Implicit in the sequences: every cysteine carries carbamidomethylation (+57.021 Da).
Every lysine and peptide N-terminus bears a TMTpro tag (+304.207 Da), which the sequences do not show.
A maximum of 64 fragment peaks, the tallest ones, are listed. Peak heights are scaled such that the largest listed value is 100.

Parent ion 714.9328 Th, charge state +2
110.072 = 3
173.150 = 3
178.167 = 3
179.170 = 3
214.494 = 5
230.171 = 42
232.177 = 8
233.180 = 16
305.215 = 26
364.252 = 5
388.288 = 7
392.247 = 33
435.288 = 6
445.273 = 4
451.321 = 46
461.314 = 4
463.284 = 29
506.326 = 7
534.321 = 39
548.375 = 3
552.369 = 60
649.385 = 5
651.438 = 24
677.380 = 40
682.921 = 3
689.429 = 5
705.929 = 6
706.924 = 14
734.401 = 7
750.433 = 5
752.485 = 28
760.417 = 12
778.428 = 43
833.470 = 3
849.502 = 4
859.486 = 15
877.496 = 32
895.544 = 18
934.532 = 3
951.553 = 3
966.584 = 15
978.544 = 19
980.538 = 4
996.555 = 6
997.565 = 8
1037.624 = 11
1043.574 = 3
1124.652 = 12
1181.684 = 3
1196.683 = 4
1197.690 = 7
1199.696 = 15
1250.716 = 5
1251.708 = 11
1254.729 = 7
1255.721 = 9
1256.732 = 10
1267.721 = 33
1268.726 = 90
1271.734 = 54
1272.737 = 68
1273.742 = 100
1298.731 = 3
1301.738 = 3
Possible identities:
* SAAE[Methyl]TVTK (90%)
Modifications: methylation on E4
Chemical formula: C50[13C]14H111N11[15N]4O20
Precursor error: +2.1 ppm
Backbone bonds with an ion: 7 of 7
Fragment ions: 552.369 [y2] | 451.321 [y1] | 778.428 [b5] | 677.380 [b4] | 534.321 [b3] | 392.247 [b1] | 877.496 [b6] | 463.284 [b2] | 752.485 [y4] | 305.215 [whole tag] | 651.438 [y3] | 978.544 [b7] | 895.544 [y5] | 966.584 [y6] | 859.486 [b6-H2O] | 760.417 [b5-H2O] | 1037.624 [y7] | 506.326 [a3] | 435.288 [a2] | 705.929 [precursor-H2O²⁺] | 364.252 [a1] | 649.385 [a4] | 750.433 [a5] | 849.502 [a6] | 445.273 [b2-H2O]

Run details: The sample under study is from Homo sapiens. The sample: material: cells; health: childhood B cell precursor acute lymphoblastic leukemia; extract: soluble protein after heat treatment; fraction: 57. The protein sample was treated with trypsin for digestion. For these measurements the instrument was Q Exactive HF and fragmentation was done by HCD.